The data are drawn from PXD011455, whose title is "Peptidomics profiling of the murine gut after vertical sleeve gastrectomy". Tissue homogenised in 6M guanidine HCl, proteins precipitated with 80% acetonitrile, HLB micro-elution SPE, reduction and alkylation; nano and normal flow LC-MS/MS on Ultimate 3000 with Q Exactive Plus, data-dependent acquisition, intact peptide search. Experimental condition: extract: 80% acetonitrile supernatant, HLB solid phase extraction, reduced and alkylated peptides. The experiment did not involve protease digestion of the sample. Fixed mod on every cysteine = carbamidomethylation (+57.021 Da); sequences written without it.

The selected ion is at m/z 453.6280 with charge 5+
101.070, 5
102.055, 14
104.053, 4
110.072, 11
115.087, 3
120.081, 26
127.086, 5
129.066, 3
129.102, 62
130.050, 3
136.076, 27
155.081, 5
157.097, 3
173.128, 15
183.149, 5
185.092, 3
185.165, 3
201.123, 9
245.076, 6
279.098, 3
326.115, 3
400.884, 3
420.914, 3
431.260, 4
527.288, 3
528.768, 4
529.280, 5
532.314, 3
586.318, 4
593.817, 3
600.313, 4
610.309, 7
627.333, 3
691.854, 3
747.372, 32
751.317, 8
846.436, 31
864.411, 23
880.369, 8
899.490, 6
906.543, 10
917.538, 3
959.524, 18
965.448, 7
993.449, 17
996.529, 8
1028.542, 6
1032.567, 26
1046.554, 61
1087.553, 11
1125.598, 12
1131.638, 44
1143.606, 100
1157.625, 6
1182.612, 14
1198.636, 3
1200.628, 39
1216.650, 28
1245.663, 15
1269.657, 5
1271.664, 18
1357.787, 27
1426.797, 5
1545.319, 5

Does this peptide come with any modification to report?
No, none to report.

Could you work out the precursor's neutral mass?
2263.104 Da, obtained as 5 × (m/z − 1.00728).

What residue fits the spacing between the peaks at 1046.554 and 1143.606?
The spacing of 97.052 matches proline (P), whose residue mass is 97.053.

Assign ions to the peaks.
mz,ion
101.070,Q immonium
102.055,E immonium
110.072,H immonium
120.081,F immonium
127.086,int GP-CO
129.066,int AG
136.076,Y immonium
155.081,int GP
157.097,int PS-CO
173.128,a2
185.092,int PS
201.123,b2
245.076,int DE
279.098,int YD
326.115,y2
400.884,y10³⁺
586.318,b5
610.309,y4
627.333,y11-H2O²⁺
691.854,y12-H2O²⁺
747.372,y5
846.436,y6
864.411,b7
959.524,y7
993.449,b8
1028.542,y8-H2O
1046.554,y8
1125.598,y9-H2O
1143.606,y9
1182.612,y10-H2O
1200.628,y10
1271.664,y11

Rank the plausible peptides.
{"ISKQEYDEAGPSIVHRKCF": "99%"}

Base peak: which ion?
It is y9 at m/z 1143.606: the last 9 residues (PSIVHRKCF), charge 1+.

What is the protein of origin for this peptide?
Actin, aortic smooth muscle (Acta2, P62737), residues 359 to 377; it is shared, with other genes numbering 1.

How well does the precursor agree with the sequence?
Calc. m/z 453.6284, error -0.9 ppm.

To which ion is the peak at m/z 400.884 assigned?
m/z 400.884 is assigned as y10³⁺, that is, the last 10 residues (GPSIVHRKCF), charge 3+.